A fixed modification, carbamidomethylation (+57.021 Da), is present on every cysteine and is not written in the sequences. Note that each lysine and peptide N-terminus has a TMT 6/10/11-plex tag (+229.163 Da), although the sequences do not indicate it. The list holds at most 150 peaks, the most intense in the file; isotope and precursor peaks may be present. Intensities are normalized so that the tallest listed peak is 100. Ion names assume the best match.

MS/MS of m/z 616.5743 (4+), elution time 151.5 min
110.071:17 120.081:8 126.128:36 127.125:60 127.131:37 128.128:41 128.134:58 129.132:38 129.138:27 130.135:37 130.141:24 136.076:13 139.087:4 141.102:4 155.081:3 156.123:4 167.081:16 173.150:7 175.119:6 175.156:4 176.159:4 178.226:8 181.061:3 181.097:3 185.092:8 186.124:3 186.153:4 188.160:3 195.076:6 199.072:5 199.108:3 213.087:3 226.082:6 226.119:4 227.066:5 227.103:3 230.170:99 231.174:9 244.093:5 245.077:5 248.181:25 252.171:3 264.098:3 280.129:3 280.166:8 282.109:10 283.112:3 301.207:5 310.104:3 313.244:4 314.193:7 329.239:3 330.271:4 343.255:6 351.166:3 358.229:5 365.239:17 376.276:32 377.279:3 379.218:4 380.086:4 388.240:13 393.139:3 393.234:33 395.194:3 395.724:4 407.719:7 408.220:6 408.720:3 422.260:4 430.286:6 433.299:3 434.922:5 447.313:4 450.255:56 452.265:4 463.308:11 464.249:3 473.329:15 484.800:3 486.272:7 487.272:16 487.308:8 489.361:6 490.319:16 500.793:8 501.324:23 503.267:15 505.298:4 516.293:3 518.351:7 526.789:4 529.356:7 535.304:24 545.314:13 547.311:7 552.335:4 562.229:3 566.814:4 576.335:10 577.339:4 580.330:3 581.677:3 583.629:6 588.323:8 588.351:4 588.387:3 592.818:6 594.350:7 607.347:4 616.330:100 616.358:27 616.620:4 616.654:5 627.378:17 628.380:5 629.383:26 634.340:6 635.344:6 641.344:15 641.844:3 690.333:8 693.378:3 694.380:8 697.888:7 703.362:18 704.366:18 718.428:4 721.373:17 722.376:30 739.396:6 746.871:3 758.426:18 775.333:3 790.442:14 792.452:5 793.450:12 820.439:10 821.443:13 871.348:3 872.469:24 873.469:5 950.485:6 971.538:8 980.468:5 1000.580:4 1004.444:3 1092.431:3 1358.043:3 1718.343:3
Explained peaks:
| m/z | ion |
|---|---|
| 110.071 | immonium H |
| 126.128 | tag reporter |
| 127.125 | tag reporter |
| 127.131 | tag reporter |
| 128.128 | tag reporter |
| 128.134 | tag reporter |
| 129.132 | tag reporter |
| 129.138 | tag reporter |
| 130.135 | tag reporter |
| 130.141 | tag reporter |
| 136.076 | immonium Y |
| 230.170 | whole tag |
| 231.174 | whole tag M+1 |
| 301.207 | b1 |
| 314.193 | y3^2+ |
| 376.276 | y1 |
| 377.279 | y1 M+1 |
| 380.086 | internal PDS[Phospho] |
| 388.240 | b2 |
| 395.724 | y4^2+ |
| 452.265 | y5^2+ |
| 473.329 | a3 |
| 490.319 | y2 |
| 500.793 | y6^2+ |
| 501.324 | b3 |
| 535.304 | y7-H3PO4^2+ |
| 592.818 | y8-H3PO4^2+ |
| 627.378 | y3 |
| 628.380 | y3 M+1 |
| 629.383 | b4 |
| 641.344 | y9-H3PO4^2+ |
| 641.844 | y9-H3PO4^2+ M+1 |
| 690.333 | y9^2+ |
| 697.888 | y10-H3PO4^2+ |
| 746.871 | y10^2+ |
| 758.426 | b5 |
| 790.442 | y4 |
| 872.469 | b6 |
| 873.469 | b6 M+1 |
| 971.538 | b7 |
| 1000.580 | y6 |
Candidate peptides:
* ASIQENVLPDS[Phospho]PLYHNK (99%)
Calculated monoisotopic mass: 2462.2612 Da | Explained intensity: 48% | Species: Mus musculus | Precursor neutral mass: 2462.268 Da | Order not shown by the fragments: P9-S11

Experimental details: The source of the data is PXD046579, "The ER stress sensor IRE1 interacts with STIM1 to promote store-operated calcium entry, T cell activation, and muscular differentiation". Organism(s): Mus musculus. Recorded for this sample: strain: mouse embryonic fibroblasts; material: cells; medium: 25 mM glucose medium; extract: Fe-NTA phosphopeptide enrichment; mixed genotypes: IRE1 knockout and IRE1 knockout with IRE1-HA re-expression. Protein digestion was performed with trypsin. Instrument used: Orbitrap Fusion Lumos. Fragmentation used: HCD.